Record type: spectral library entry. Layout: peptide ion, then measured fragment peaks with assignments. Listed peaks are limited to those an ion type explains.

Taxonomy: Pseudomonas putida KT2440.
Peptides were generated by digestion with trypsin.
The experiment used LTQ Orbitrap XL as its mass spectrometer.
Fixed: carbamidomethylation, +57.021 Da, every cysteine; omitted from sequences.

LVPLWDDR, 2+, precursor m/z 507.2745
	72.081   33 imm. V
	86.097   100 imm. L/I
	175.119   16 y1
	183.149   35 int(PL-CO)
	185.164   34 a2
	211.144   15 int(PL)
	213.159   9 b2
	290.146   16 y2
	401.197   56 y6(2+)
	591.249   33 y4
	704.333   11 y5
	801.389   28 y6
Match confidence: almost certain, 99%